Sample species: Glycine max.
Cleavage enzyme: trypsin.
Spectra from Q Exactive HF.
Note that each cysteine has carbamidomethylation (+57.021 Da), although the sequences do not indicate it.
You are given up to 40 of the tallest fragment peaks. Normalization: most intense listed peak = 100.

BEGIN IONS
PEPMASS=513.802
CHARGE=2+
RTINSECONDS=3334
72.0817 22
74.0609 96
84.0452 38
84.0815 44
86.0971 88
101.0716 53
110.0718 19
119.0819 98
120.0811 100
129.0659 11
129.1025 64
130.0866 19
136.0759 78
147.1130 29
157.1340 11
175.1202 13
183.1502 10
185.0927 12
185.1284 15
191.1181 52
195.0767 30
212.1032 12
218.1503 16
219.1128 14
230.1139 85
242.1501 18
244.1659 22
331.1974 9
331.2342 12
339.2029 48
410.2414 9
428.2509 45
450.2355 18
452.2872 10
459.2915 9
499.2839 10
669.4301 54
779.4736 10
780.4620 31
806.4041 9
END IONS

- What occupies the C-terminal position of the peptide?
  K, that is, lysine.

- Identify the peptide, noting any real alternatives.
  TQQPLQIAK 0.99

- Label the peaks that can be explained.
  a1: 74.0609
immonium L/I: 86.0971
b2: 230.1139
y1-H2O: 129.1025
y6: 669.4301
immonium Q: 101.0716
internal QPL: 339.2029
immonium K-NH3: 84.0815
immonium Q-NH3: 84.0452
y7-NH3: 780.4620
y1: 147.1130
y1-NH3: 130.0866
y2: 218.1503
y3: 331.2342
b2-H2O: 212.1032
internal PLQI: 452.2872
y4: 459.2915

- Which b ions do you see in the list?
  b2.

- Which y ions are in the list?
  y1, y2, y3, y4 and y6.

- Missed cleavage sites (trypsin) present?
  None were missed.